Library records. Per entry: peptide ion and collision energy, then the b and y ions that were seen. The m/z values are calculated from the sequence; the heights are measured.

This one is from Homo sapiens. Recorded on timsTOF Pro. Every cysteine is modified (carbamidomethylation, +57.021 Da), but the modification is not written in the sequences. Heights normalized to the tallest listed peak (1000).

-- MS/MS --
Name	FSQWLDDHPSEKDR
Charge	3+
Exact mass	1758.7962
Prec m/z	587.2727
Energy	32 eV
418.24 -- 331 (y3)
547.28 -- 875 (y4)
549.74 -- 632 (y9 2+)
606.29 -- 618 (y10 2+)
634.32 -- 625 (y5)
699.33 -- 471 (y11 2+)
731.37 -- 1000 (y6)
763.36 -- 765 (y12 2+)
806.87 -- 625 (y13 2+)
868.43 -- 456 (y7)
983.45 -- 235 (y8)
1098.48 -- 382 (y9)

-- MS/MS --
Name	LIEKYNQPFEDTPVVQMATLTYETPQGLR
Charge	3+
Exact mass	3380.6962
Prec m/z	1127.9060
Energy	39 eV
345.22 -- 1000 (y3)
473.28 -- 839 (y4)
570.34 -- 415 (y5)
671.38 -- 627 (y6)
675.36 -- 890 (y12 2+)
800.43 -- 568 (y7)
963.49 -- 441 (y8)
1052.52 -- 534 (b18 2+)
1064.54 -- 652 (y9)
1247.12 -- 432 (y22 2+)

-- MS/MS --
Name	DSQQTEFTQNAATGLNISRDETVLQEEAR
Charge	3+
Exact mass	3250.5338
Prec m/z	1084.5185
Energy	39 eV
560.23 -- 173 (b5)
632.30 -- 817 (y5)
689.27 -- 683 (b6)
745.38 -- 1000 (y6)
836.34 -- 702 (b7)
966.00 -- 539 (y17 2+)
1074.54 -- 433 (y9)
1158.08 -- 336 (y21 2+)
1208.61 -- 875 (y22 2+)
1282.14 -- 750 (y23 2+)
1310.63 -- 779 (b24 2+)

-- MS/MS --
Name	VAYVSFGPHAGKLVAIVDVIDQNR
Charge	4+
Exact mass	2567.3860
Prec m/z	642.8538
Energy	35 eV
417.22 -- 310 (y3)
532.25 -- 563 (y4)
645.33 -- 754 (y5)
724.37 -- 333 (b7)
744.40 -- 532 (y6)
805.96 -- 873 (y15 2+)
859.43 -- 714 (y7)
958.48 -- 714 (b9)
958.50 -- 1000 (y8)
1071.58 -- 294 (y9)
1142.62 -- 294 (y10)

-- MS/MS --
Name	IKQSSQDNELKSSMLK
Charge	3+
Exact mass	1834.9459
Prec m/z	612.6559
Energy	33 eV
260.20 -- 549 (y2)
347.20 -- 758 (y6 2+)
370.24 -- 610 (b3)
391.24 -- 275 (y3)
457.28 -- 275 (b4)
478.27 -- 423 (y4)
525.29 -- 439 (y9 2+)
565.30 -- 1000 (y5)
582.80 -- 280 (y10 2+)
646.83 -- 494 (y11 2+)
679.85 -- 577 (b12 2+)
690.35 -- 747 (y12 2+)
693.40 -- 308 (y6)
723.37 -- 49 (b13 2+)
733.86 -- 472 (y13 2+)
787.39 -- 478 (b7)
788.89 -- 269 (b14 2+)
797.89 -- 396 (y14 2+)
806.48 -- 324 (y7)
861.94 -- 643 (y15 2+)
1164.59 -- 385 (y10)
1292.65 -- 308 (y11)
1379.68 -- 253 (y12)

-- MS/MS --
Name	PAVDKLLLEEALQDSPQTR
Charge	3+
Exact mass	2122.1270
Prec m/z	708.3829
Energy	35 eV
490.29 -- 950 (b9 2+)
501.28 -- 942 (y4)
554.82 -- 767 (b10 2+)
588.31 -- 725 (y5)
590.33 -- 808 (b11 2+)
624.37 -- 1000 (b6)
646.88 -- 675 (b12 2+)
703.34 -- 650 (y6)
737.46 -- 383 (b7)
768.42 -- 808 (b14 2+)
831.40 -- 242 (y7)
850.54 -- 492 (b8)
944.48 -- 692 (y8)
978.03 -- 900 (y17 2+)
979.58 -- 417 (b9)
1108.62 -- 675 (b10)
1144.56 -- 100 (y10)
1179.66 -- 608 (b11)
1292.75 -- 517 (b12)

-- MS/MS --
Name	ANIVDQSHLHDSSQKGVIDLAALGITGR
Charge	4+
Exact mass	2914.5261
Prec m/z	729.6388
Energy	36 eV
299.17 -- 590 (b3)
333.19 -- 429 (y3)
446.27 -- 481 (y4)
503.29 -- 628 (y5)
616.38 -- 1000 (y6)
687.41 -- 500 (y7)
702.83 -- 417 (b13 2+)
758.45 -- 737 (y8)
859.42 -- 596 (b16 2+)
865.42 -- 833 (b8)
871.54 -- 564 (y9)
969.52 -- 680 (y19 2+)
986.56 -- 417 (y10)
1023.01 -- 468 (b19 2+)
1026.07 -- 558 (y20 2+)
1079.55 -- 474 (b20 2+)
1099.65 -- 410 (y11)
1115.07 -- 494 (b21 2+)
1115.56 -- 391 (b10)
1138.11 -- 404 (y22 2+)
1150.59 -- 795 (b22 2+)
1255.74 -- 301 (y13)
1317.62 -- 147 (b12)